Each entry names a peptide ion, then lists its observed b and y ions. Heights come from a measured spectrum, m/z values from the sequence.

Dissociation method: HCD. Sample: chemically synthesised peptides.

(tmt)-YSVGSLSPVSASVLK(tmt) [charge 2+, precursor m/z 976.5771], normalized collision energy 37
376.276 (100) "y(1)"
393.234 (61) "b(1)"
480.266 (76) "b(2)"
489.360 (71) "y(2)"
579.334 (43) "b(3)"
588.428 (23) "y(3)"
636.355 (34) "b(4)"
675.460 (35) "y(4)"
723.387 (62) "b(5)"
746.497 (21) "y(5)"
833.529 (36) "y(6)"
836.472 (44) "b(6)"
923.504 (70) "b(7)"
932.598 (5) "y(7)"
1020.556 (2) "b(8)"
1029.651 (52) "y(8)"
1116.683 (27) "y(9)"
1119.625 (12) "b(9)"
1206.657 (8) "b(10)"
1229.767 (6) "y(10)"
1277.694 (6) "b(11)"
1316.799 (6) "y(11)"
1364.726 (9) "b(12)"
1373.820 (16) "y(12)"
1463.794 (5) "b(13)"
1472.889 (4) "y(13)"
1559.921 (7) "y(14)"
1576.878 (4) "b(14)"

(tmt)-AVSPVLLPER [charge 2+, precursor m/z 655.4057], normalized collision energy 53
175.119 (73) "y(1)"
301.207 (100) "b(1)"
304.162 (3) "y(2)"
400.276 (50) "b(2)"
401.214 (20) "y(3)"
487.308 (78) "b(3)"
514.298 (5) "y(4)"
584.361 (6) "b(4)"
627.382 (2) "y(5)"
683.429 (19) "b(5)"
796.513 (2) "b(6)"
823.504 (2) "y(7)"

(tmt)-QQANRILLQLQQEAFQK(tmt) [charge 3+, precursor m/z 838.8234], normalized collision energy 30
120.081 (12) "immonium F"
376.276 (75) "y(1)"
504.334 (38) "y(2)"
647.893 (75) "b(9)^2+"
651.403 (38) "y(3)"
704.435 (38) "b(10)^2+"
722.440 (50) "y(4)"
768.465 (50) "b(11)^2+"
832.494 (100) "b(12)^2+"
851.482 (38) "y(5)"
897.015 (62) "b(13)^2+"
932.534 (38) "b(14)^2+"
979.541 (50) "y(6)"
1006.068 (25) "b(15)^2+"
1015.091 (12) "y(15)^2+"
1070.097 (25) "b(16)^2+"
1079.121 (25) "y(16)^2+"
1107.600 (25) "y(7)"
1220.684 (12) "y(8)"

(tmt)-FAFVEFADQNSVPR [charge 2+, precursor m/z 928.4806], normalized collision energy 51
175.119 (55) "y(1)"
272.172 (46) "y(2)"
371.240 (6) "y(3)"
377.239 (100) "b(1)"
448.276 (81) "b(2)"
458.272 (6) "y(4)"
572.315 (1) "y(5)"
595.344 (56) "b(3)"
694.413 (21) "b(4)"
700.374 (7) "y(6)"
823.455 (24) "b(5)"
970.524 (2) "b(6)"

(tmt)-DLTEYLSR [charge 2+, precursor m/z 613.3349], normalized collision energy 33
175.119 (72) "y(1)"
262.151 (10) "y(2)"
345.197 (55) "b(1)"
375.235 (3) "y(3)"
458.281 (20) "b(2)"
538.298 (60) "y(4)"
559.329 (17) "b(3)"
667.341 (7) "y(5)"
688.371 (100) "b(4)"
768.389 (18) "y(6)"
851.435 (74) "b(5)"
881.473 (43) "y(7)"
964.519 (35) "b(6)"
1051.551 (22) "b(7)"

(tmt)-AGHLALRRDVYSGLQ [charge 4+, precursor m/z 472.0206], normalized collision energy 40
147.076 (72) "y(1)"
248.147 (34) "b(3)^2+"
260.160 (2) "y(2)"
301.207 (11) "b(1)"
304.690 (16) "b(4)^2+"
340.208 (14) "b(5)^2+"
358.229 (25) "b(2)"
368.903 (8) "b(8)^3+"
407.246 (100) "b(9)^3+"
440.268 (12) "b(10)^3+"
474.801 (6) "b(7)^2+"
494.623 (16) "b(11)^3+"
495.288 (58) "b(3)"
523.633 (28) "b(12)^3+"
542.641 (47) "b(13)^3+"
552.851 (5) "b(8)^2+"
580.335 (5) "b(14)^3+"
608.372 (8) "b(4)"
610.365 (9) "b(9)^2+"
659.899 (5) "b(10)^2+"
679.409 (5) "b(5)"
741.431 (3) "b(11)^2+"
784.947 (6) "b(12)^2+"
813.457 (9) "b(13)^2+"

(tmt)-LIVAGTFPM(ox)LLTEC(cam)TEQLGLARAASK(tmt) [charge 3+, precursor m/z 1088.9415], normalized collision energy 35
343.254 (84) "b(1)"
376.276 (31) "y(1)"
416.764 (3) "y(6)^2+"
456.338 (100) "b(2)"
463.308 (10) "y(2)"
501.816 (3) "y(8)^2+"
534.345 (17) "y(3)"
555.407 (89) "b(3)"
558.359 (8) "y(9)^2+"
605.382 (11) "y(4)"
622.388 (24) "y(10)^2+"
626.444 (55) "b(4)"
683.465 (28) "b(5)"
686.909 (6) "y(11)^2+"
737.433 (5) "y(12)^2+"
761.483 (5) "y(5)"
784.513 (52) "b(6)"
817.448 (21) "y(13)^2+"
832.520 (7) "y(6)"
881.970 (14) "y(14)^2+"
931.581 (68) "b(7)"
932.493 (20) "y(15)^2+"
989.035 (17) "y(16)^2+"
1002.626 (23) "y(8)"
1028.634 (5) "b(8)"
1045.578 (15) "y(17)^2+"
1115.710 (10) "y(9)"
1167.622 (33) "y(19)^2+"
1175.670 (6) "b(9)"
1241.156 (6) "y(20)^2+"
1243.768 (11) "y(10)"
1320.190 (14) "y(22)^2+"
1355.709 (16) "y(23)^2+"
1372.811 (9) "y(11)"
1401.838 (3) "b(11)"
1405.243 (7) "y(24)^2+"
1461.785 (6) "y(25)^2+"
1473.859 (8) "y(12)"
1633.889 (10) "y(13)"
1762.932 (10) "y(14)"
1863.980 (10) "y(15)"

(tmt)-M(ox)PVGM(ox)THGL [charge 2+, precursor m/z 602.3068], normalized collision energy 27
189.123 (1) "y(2)"
326.182 (49) "y(3)"
377.206 (33) "b(1)"
427.230 (13) "y(4)"
508.249 (100) "b(7)^2+"
536.759 (70) "b(8)^2+"
573.327 (11) "b(3)"
630.348 (5) "b(4)"
631.287 (10) "y(6)"
777.384 (11) "b(5)"
827.408 (16) "y(8)"
878.431 (22) "b(6)"

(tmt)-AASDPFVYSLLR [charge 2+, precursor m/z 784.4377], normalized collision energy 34
175.119 (19) "y(1)"
288.203 (1) "y(2)"
301.207 (15) "b(1)"
372.244 (8) "b(2)"
401.287 (1) "y(3)"
488.319 (2) "y(4)"
574.303 (94) "b(4)"
651.382 (3) "y(5)"
671.356 (3) "b(5)"
750.451 (1) "y(6)"
818.425 (13) "b(6)"
897.519 (1) "y(7)"
917.493 (11) "b(7)"
994.572 (100) "y(8)"
1080.556 (4) "b(8)"
1109.599 (2) "y(9)"
1167.588 (4) "b(9)"
1196.631 (5) "y(10)"
1267.668 (8) "y(11)"
1280.672 (2) "b(10)"
1393.756 (3) "b(11)"